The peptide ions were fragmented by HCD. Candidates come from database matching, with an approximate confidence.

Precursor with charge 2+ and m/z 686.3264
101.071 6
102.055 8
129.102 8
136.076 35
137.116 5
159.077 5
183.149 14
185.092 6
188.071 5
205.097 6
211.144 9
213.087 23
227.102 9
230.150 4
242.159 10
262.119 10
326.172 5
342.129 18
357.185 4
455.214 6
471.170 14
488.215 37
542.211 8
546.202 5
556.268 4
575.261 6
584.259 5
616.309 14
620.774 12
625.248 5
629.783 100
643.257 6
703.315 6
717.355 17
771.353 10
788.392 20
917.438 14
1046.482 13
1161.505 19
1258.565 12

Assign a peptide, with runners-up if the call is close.
- IPDEEATKPEGW 99%

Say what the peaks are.
y11²⁺ = 629.783, y4 = 488.215, int(PD) = 213.087, y7 = 788.392, y10 = 1161.505, int(PDE) = 342.129, y6 = 717.355, y8 = 917.438, y5 = 616.309, a2 = 183.149, int(PDEE) = 471.170, y9 = 1046.482, y11-H2O²⁺ = 620.774, y11 = 1258.565, y2 = 262.119, b2 = 211.144, int(PE) = 227.102, int(PDEEA) = 542.211, immonium E = 102.055, int(PD-CO) = 185.092, int(PDEEAT) = 643.257, y1 = 205.097, b4 = 455.214, b3 = 326.172, b5 = 584.259, int(TK) = 230.150

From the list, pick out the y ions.
y1, y2, y4, y5, y6, y7, y8, y9, y10 and y11.

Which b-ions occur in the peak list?
b2, b3, b4 and b5.